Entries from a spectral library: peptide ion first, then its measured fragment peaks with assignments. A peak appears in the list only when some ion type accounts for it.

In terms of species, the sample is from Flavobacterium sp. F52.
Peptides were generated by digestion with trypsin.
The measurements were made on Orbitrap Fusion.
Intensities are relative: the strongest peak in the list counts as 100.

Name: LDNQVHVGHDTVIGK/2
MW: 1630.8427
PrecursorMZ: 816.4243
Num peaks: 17
317.218 44 y3
457.205 18 internal DNQV
471.218 39 b4
517.327 23 y5
570.287 61 b5
608.787 32 b11^2
649.315 89 b12-H2O^2
658.318 100 b12^2
702.372 99 y13^2
707.348 67 b6
714.861 65 b13^2
743.374 29 b14^2
759.885 26 y14^2
760.389 35 y14^2 isotope
806.416 52 b7
807.422 91 precursor-H2O^2
826.442 49 y8
Confidence in the match: 99%

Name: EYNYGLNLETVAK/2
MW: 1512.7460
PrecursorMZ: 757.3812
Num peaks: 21
265.118 20 a2
293.113 16 b2
317.217 8 y3
389.144 40 b3-H2O
407.155 25 b3
418.264 12 y4
547.306 17 y5
552.208 14 b4-H2O
570.216 11 b4
609.228 10 b5-H2O
610.219 10 b5-NH3
611.326 12 y11^2
660.388 15 y6
692.852 7 y12^2
748.370 58 precursor-H2O^2
774.432 66 y7
887.517 16 y8
944.539 100 y9
1107.605 18 y10
1221.643 9 y11
1222.646 9 y11 isotope
Confidence in the match: 99%